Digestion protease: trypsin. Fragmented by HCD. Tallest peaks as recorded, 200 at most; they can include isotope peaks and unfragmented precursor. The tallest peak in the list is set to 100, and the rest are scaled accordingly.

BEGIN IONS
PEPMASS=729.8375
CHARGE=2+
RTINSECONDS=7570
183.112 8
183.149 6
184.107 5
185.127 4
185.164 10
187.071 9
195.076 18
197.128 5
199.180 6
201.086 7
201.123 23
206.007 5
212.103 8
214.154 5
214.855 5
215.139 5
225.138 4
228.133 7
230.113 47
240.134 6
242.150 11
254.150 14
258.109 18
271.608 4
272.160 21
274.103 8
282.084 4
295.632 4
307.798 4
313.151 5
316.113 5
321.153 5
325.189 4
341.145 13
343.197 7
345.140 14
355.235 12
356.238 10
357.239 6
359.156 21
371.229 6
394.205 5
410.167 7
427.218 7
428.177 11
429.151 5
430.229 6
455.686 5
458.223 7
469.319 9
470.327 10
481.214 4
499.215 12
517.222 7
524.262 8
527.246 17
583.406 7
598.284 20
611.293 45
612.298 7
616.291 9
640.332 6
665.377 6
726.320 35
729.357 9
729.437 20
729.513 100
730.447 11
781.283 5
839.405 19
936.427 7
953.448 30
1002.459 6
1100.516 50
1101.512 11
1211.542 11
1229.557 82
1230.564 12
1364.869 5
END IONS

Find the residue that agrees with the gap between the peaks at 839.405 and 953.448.
The gap amounts to 114.043; the matching residue is asparagine (N) at residue mass 114.043.

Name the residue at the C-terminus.
Residue: arginine (R).

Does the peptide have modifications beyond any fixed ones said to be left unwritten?
None to report.

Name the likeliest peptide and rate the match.
1. TQEFNLDSWYR (almost certain, 99%)

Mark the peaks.
212.103 → b2-H2O+
228.133 → NL internal
230.113 → b2+
258.109 → QE internal
321.153 → y2-NH3+
341.145 → b3-H2O+
359.156 → b3+
524.262 → y3+
611.293 → y4+
612.298 → y4+ 13C
726.320 → y5+
839.405 → y6+
936.427 → y7-NH3+
953.448 → y7+
1100.516 → y8+
1101.512 → y8+ 13C
1211.542 → y9-H2O+
1229.557 → y9+
1230.564 → y9+ 13C

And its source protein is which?
ABC transporter, ATP-binding protein CydD (cydD, Q8KBG6), residues 403 to 413.

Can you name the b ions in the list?
b2 and b3.

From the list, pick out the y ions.
y3, y4, y5, y6, y7, y8 and y9.

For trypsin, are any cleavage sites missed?
Zero missed sites.